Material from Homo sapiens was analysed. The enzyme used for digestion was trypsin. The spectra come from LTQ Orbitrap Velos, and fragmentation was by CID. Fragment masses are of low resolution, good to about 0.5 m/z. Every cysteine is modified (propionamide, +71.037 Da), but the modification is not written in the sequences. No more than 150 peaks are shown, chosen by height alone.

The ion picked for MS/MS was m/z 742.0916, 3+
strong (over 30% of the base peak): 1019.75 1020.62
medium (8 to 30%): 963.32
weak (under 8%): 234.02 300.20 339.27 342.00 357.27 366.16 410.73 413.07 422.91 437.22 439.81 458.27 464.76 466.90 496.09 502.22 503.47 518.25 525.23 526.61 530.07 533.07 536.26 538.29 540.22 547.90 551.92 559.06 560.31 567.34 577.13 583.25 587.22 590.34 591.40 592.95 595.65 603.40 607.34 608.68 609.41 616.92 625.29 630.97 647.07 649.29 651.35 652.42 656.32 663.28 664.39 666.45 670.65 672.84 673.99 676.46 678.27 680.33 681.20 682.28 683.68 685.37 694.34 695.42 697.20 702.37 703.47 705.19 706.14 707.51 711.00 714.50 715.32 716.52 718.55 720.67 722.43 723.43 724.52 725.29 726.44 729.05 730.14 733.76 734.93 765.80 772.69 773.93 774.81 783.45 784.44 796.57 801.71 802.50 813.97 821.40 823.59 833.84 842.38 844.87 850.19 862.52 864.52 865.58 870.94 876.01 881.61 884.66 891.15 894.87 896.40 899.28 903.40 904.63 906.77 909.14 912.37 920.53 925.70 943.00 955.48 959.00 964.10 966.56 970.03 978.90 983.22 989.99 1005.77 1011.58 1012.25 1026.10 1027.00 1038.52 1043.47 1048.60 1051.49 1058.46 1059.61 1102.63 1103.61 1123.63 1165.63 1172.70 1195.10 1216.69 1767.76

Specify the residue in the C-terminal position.
Alanine (A)

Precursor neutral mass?
Mass (neutral) 2223.253 Da, computed as (m/z − 1.00728) × 3.

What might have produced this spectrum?
1) KHVPEEVLAVLEQEPIILPA (0.99)

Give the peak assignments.
  1019.75 b18++
  963.32 b17++
  801.71 b14++
  551.92 b10++
  672.84 b12++
  680.33 b18+++
  608.68 b11++
  906.77 b16++
  502.22 b9++
  300.20 y3+

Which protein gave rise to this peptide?
Bleomycin hydrolase (BLMH, Q13867), residues 427 to 446.

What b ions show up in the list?
b9, b10, b11, b12, b14, b16, b17 and b18.